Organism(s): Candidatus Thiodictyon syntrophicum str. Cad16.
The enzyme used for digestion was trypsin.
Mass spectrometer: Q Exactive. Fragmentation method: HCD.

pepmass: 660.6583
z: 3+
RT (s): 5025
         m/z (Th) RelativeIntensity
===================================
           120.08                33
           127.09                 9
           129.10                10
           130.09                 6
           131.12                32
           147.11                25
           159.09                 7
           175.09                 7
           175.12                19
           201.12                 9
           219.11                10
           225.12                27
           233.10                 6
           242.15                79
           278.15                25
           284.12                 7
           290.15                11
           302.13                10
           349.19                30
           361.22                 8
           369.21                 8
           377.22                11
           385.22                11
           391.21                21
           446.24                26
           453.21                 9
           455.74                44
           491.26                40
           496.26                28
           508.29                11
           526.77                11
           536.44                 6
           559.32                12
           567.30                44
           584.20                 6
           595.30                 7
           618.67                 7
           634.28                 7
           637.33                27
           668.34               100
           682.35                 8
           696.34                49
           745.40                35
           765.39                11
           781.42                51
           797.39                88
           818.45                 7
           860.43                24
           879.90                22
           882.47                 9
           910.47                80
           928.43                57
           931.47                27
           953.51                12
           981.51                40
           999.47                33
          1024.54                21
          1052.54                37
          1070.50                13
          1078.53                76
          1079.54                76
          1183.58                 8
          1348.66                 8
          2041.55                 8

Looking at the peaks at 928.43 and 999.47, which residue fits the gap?
The residue mass of alanine (A) is 71.04, which matches the gap of 71.04.

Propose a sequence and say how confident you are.
VERPADLEAAMTEAFAMK
Reliability: 99%

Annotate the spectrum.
[(668.34, "b6"), (797.39, "y7"), (910.47, "b8"), (928.43, "y8"), (781.42, "b7"), (696.34, "y6"), (455.74, "b8 2+"), (567.30, "y5"), (491.26, "b9 2+"), (981.51, "b9"), (1052.54, "b10"), (120.08, "imm. F"), (999.47, "y9"), (349.19, "y3"), (496.26, "y4"), (278.15, "y2"), (147.11, "y1"), (1024.54, "a10"), (391.21, "b7 2+"), (1070.50, "y10"), (953.51, "a9"), (385.22, "b3"), (526.77, "b10 2+"), (290.15, "internal AFA"), (129.10, "y1-H2O"), (219.11, "internal AF"), (302.13, "internal TEA"), (882.47, "a8"), (201.12, "a2"), (1183.58, "b11"), (284.12, "internal PAD"), (233.10, "internal MT"), (130.09, "y1-NH3")]
Further peaks fit a co-eluting peptide: DLSHIEPVDLHDEEEIQEFVSR [z=4] - y1 175.12, y3 361.22, b4 453.21, y4 508.29, y5 637.33, y6 765.39